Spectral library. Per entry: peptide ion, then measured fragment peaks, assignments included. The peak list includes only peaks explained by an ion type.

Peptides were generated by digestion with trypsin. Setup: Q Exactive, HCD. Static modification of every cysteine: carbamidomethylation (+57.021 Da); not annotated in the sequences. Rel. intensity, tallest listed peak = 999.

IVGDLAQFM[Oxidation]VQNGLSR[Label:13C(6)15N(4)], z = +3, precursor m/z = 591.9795
101.072 207 immonium Q
120.081 915 immonium F
173.129 82 internal-LS-CO
185.128 289 y1
185.165 999 a2
201.124 88 internal-LS
213.160 400 b2
229.118 98 internal-DL
272.125 79 internal-VGD
272.160 109 y2
286.140 284 internal-GDL
357.177 170 internal-GDLA
385.205 86 b4
442.264 254 y4
556.309 454 y5
594.285 82 y10-H2O^2
684.360 485 y6
783.439 439 y7
930.466 77 y8
1077.520 103 y9
Confidence in the match: 0.99

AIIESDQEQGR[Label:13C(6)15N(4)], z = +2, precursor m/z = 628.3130
102.056 111 immonium E
157.134 999 a2
185.128 987 b2
215.140 423 internal-IE-CO
242.149 146 y2
243.134 120 internal-IE
298.213 91 b3
829.369 708 y7
958.412 514 y8
1071.492 395 b10
Confidence in the match: 0.99

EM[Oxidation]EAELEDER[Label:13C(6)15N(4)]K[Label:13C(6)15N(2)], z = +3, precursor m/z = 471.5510
102.056 999 a1
137.117 568 y1-H2O
155.127 136 y1
213.087 129 b2-CH4SO
216.638 187 y3-H2O^2
259.075 588 b2-H2O
277.086 133 b2
283.157 130 y4^2
312.119 135 internal-EAE-H2O
314.171 230 internal-AEL
321.237 236 y2
330.130 125 internal-EAE
338.673 131 y5-H2O^2
388.117 214 b3-H2O
404.220 231 y6^2
450.280 527 y3
459.737 193 y7-H2O^2
460.229 101 y7-NH3^2
504.261 156 y8^2
559.777 264 y9-H2O^2
565.308 536 y4
568.781 130 y9^2
676.339 153 y5-H2O
694.349 525 y5
807.435 257 y6
936.483 103 y7
Confidence in the match: 0.99

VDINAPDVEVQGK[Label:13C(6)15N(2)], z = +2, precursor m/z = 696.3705
101.071 101 immonium Q
102.056 142 immonium E
137.117 366 y1-H2O
155.128 122 y1
187.109 109 a2
215.104 379 b2
312.156 96 internal-PDV
323.181 154 y3-NH3
340.207 192 y3
343.161 112 internal-DIN
439.274 167 y4
441.195 190 internal-PDVE
687.349 148 prec-H2O^2
879.470 999 y8
950.500 119 y9
1064.534 171 y10
Confidence in the match: 0.99

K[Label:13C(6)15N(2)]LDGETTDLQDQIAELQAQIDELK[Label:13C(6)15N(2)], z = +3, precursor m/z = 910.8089
101.072 992 immonium Q
102.056 262 immonium E
137.117 999 y1-H2O
155.128 599 y1
268.211 176 y2
512.282 203 y4
612.796 565 b11^2
625.365 203 y5
753.419 241 y6
824.455 334 y7
868.406 880 b8
952.519 315 y8
981.495 280 b9
1065.594 324 y9
1109.538 271 b10
1265.675 940 y11
1352.634 236 b12
Confidence in the match: 0.99

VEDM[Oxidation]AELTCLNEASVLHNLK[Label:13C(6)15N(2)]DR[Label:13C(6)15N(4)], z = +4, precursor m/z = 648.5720
102.055 412 immonium E
110.072 670 immonium H
133.043 999 immonium C(cam)
185.128 922 y1
200.140 189 internal-LN-CO
201.087 108 internal-AE
201.124 902 a2
215.140 111 internal-LT
219.080 118 internal-M[Oxidation]A
228.135 222 internal-LN
229.119 320 b2
244.094 420 internal-NE
262.087 200 internal-TC
263.070 264 internal-DM[Oxidation]
315.132 186 internal-NEA
334.106 106 internal-DM[Oxidation]A
344.147 269 b3
348.124 199 internal-M[Oxidation]AE
400.729 401 y6^2
436.267 115 y3
457.272 274 y7^2
463.150 290 internal-EDM[Oxidation]A
506.805 186 y8^2
549.345 216 y4
550.321 326 y9^2
562.214 114 b5
585.844 524 y10^2
650.359 301 y11^2
663.388 490 y5
691.264 438 b6
698.869 418 y12-NH3^2
707.382 999 y12^2
755.403 245 y13-NH3^2
763.920 574 y13^2
800.454 735 y6
804.346 237 b7
835.428 114 y14-NH3^2
843.932 290 y14^2
887.376 102 b8-H2O
894.448 267 y15^2
913.535 536 y7
1012.609 188 y8
1099.632 345 y9
1170.664 229 y10
Confidence in the match: 0.99